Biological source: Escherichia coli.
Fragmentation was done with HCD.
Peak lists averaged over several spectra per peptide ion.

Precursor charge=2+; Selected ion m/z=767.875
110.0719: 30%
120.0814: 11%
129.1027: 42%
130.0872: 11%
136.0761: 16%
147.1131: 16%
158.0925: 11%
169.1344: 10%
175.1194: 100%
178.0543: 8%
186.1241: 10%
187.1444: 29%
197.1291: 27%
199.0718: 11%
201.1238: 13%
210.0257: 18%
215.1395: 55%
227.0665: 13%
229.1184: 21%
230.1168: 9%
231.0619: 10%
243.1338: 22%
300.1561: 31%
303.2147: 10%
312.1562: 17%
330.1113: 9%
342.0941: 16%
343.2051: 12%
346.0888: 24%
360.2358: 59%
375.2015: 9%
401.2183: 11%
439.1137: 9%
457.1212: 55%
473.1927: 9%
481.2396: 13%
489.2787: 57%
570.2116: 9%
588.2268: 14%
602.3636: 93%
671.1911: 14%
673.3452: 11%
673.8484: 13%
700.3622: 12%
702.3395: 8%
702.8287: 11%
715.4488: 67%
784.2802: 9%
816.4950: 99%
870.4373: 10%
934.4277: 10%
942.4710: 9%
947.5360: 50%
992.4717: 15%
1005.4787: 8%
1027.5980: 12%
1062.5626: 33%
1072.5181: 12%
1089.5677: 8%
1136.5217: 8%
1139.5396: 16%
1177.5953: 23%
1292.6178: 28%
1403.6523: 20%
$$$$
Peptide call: [Formyl]-LTDDDMTIIEGKR
ID confidence: low, 50%
Other contenders: LT[Formyl]DDDMTIIEGKR - low, 45%
Protein: UPF0337 protein YjbJ (yjbJ, P68206)
Peak annotations (top candidate): y1-NH3 158.0925, y1 175.1194, int. GK 186.1241, a2 215.1395, int. DD 231.0619, b2 243.1338, int. IEG 300.1561, y2 303.2147, int. DDD 346.0888, y3 360.2358, b4 473.1927, y4 489.2787, y5 602.3636, y6 715.4488, y7 816.4950, y8 947.5360, y9 1062.5626, y10 1177.5953, y11 1292.6178